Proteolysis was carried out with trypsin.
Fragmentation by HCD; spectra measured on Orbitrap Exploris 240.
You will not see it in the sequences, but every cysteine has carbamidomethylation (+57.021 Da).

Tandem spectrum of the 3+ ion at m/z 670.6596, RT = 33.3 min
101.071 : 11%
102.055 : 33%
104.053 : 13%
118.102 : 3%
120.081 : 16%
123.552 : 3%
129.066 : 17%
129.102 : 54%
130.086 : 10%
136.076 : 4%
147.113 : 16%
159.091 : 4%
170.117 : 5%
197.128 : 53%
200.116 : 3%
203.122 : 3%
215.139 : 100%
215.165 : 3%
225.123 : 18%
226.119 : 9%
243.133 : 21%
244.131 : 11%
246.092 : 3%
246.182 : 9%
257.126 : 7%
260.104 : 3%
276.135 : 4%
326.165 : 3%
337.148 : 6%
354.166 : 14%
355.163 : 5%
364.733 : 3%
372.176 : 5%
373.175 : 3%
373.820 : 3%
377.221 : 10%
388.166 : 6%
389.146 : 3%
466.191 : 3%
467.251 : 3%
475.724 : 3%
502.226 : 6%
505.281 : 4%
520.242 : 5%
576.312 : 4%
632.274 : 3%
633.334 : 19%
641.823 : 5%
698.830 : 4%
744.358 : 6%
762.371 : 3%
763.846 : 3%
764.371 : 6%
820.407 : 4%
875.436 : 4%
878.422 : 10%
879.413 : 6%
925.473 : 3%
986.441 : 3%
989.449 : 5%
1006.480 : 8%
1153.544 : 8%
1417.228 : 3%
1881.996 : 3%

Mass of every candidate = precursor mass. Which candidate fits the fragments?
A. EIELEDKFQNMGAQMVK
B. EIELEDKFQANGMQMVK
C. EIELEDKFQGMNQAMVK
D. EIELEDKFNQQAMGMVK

Option: A; peptide: EIELEDKFQNMGAQMVK. Matched b and y ions per candidate: 13 for A, 10 for B, 10 for C and 9 for D.

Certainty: almost certain
Marked peaks:
Q immonium: 101.071
a1: 102.055
M immonium: 104.053
F immonium: 120.081
internal-GA: 129.066
y1-H2O: 129.102
y1-NH3: 130.086
y1: 147.113
a2: 215.139
b2-H2O: 225.123
b2: 243.133
internal-DK: 244.131
internal-NM: 246.092
y2: 246.182
internal-GAQ: 257.126
internal-QM: 260.104
internal-FQ: 276.135
b3-H2O: 354.166
b3: 372.176
y3: 377.221
internal-MGAQ: 388.166
b4-H2O: 467.251
y4: 505.281
internal-EDKF: 520.242
y5: 576.312
y6: 633.334
y12++: 698.830
b13-H2O++: 744.358
y7: 764.371
y8: 878.422
y9-NH3: 989.449
y9: 1006.480
y10: 1153.544